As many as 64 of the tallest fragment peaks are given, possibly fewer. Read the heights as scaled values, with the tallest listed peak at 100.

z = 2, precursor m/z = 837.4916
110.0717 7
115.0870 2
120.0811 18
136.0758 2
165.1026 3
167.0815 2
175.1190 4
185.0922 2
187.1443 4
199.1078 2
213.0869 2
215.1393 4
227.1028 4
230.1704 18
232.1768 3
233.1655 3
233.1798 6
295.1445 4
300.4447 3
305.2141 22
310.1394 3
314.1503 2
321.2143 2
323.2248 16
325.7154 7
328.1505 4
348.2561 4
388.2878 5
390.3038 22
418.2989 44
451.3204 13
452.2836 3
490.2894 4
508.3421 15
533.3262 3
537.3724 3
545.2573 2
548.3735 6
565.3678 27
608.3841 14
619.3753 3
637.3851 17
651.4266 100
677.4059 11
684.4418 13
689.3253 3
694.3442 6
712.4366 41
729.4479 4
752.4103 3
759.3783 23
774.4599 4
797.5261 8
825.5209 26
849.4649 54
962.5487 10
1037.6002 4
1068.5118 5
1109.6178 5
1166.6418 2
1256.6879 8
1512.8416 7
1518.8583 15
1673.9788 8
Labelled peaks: y1 +K(tmtpro) at 451.32, y2 +G at 508.34, y3 +E at 637.39, y4 +D at 752.41, y5 +P at 849.46, y6 +L at 962.55, y7 +F at 1109.62, y8 +F at 1256.69, b1 +(tmtpro)-I at 418.30, b2 +F at 565.37, b3 +F at 712.44, b4 +L at 825.52, b6 +PD at 1037.60, b7 +E at 1166.64, y3-H2O at 619.38, a1 at 390.30, a2 at 537.37, a3 at 684.44, a4 at 797.53, precursor at 1673.98, internal-PD-CO at 185.09, internal-PD at 213.09, internal-FF at 295.14, F immonium at 120.08, whole tag at 305.21
Peptide matches:
#1 (tmtpro)-IFFLPDEGK(tmtpro)	very strong, 99%
PTMs: a TMTpro tag on the N-terminus and a TMTpro tag on K9
Formula: C68[13C]14H126N12[15N]4O20
Taxon: Homo sapiens
Measured neutral mass: 1672.969 Da
Stretches of unproven order: none

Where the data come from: In terms of species, the sample is from Homo sapiens. The protease used was trypsin. The instrument was Q Exactive HF-X. Peaks come from MaxQuant's processed lists, in which most multiply charged fragments are given as 1+.